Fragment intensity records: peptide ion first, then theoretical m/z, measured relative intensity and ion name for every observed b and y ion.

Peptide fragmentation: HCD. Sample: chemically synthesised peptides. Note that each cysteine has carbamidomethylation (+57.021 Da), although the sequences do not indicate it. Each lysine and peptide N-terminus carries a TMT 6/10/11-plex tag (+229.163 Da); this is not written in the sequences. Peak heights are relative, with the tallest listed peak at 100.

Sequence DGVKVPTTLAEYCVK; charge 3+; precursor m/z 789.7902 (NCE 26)
318.191 ... 3 y3^2+
345.197 ... 12 b1
376.276 ... 35 y1
399.723 ... 4 y4^2+
402.219 ... 1 b2
429.776 ... 12 b4^2+
475.344 ... 23 y2
479.310 ... 76 b5^2+
499.763 ... 1 y6^2+
501.287 ... 5 b3
527.837 ... 3 b6^2+
578.361 ... 21 b7^2+
628.884 ... 34 b8^2+
635.375 ... 41 y3
685.426 ... 64 b9^2+
705.879 ... 8 y10^2+
720.945 ... 68 b10^2+
755.413 ... 2 y11^2+
785.466 ... 100 b11^2+
798.438 ... 43 y4
858.545 ... 5 b4
866.998 ... 39 b12^2+
927.481 ... 32 y5
934.042 ... 9 y12^2+
947.013 ... 24 b13^2+
957.613 ... 13 b5
996.547 ... 12 b14^2+
998.518 ... 30 y6
1012.087 ... 19 y14^2+
1111.602 ... 10 y7
1212.650 ... 7 y8
1313.697 ... 3 y9
1369.846 ... 2 b9
1410.750 ... 22 y10
1440.883 ... 2 b10
1569.925 ... 2 b11

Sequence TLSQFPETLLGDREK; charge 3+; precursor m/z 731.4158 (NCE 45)
331.218 ... 100 b1
376.276 ... 42 y1
388.727 ... 2 y4^2+
417.238 ... 2 y5^2+
444.302 ... 46 b2
473.780 ... 3 y6^2+
505.318 ... 26 y2
531.334 ... 55 b3
580.845 ... 8 y8^2+
659.393 ... 93 b4
661.419 ... 30 y3
693.893 ... 15 y10^2+
767.427 ... 5 y11^2+
776.446 ... 3 y4
806.461 ... 55 b5
831.457 ... 1 y12^2+
833.468 ... 12 y5
874.973 ... 2 y13^2+
903.514 ... 3 b6
931.515 ... 3 y14^2+
946.552 ... 11 y6
1032.556 ... 8 b7
1059.636 ... 7 y7
1133.604 ... 5 b8
1160.684 ... 10 y8
1246.688 ... 1 b9
1289.726 ... 5 y9
1386.779 ... 32 y10
1533.847 ... 7 y11
1661.906 ... 1 y12
1748.938 ... 2 y13

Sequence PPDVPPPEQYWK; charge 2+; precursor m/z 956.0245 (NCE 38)
327.223 ... 2 b1
376.276 ... 21 y1
539.303 ... 100 b3
562.355 ... 15 y2
588.816 ... 7 y7^2+
637.343 ... 4 y8^2+
638.371 ... 36 b4
725.418 ... 9 y3
735.424 ... 7 b5
832.477 ... 1 b6
853.477 ... 5 y4
982.520 ... 2 y5
1058.572 ... 2 b8
1079.572 ... 7 y6
1176.625 ... 17 y7
1273.678 ... 25 y8
1349.694 ... 1 b10
1372.746 ... 3 y9

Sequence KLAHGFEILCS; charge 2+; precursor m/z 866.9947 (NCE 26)
266.081 ... 8 y2
379.165 ... 3 y3
483.318 ... 6 b5^2+
556.853 ... 12 b6^2+
587.428 ... 4 b1
621.374 ... 89 b7^2+
677.916 ... 100 b8^2+
700.512 ... 3 b2
734.458 ... 91 b9^2+
771.549 ... 7 b3
814.473 ... 33 b10^2+
825.381 ... 1 y7
908.608 ... 8 b4
962.440 ... 3 y8
965.630 ... 1 b5
1033.477 ... 1 y9
1112.698 ... 2 b6
1146.561 ... 1 y10
1241.741 ... 3 b7
1354.825 ... 3 b8
1467.909 ... 2 b9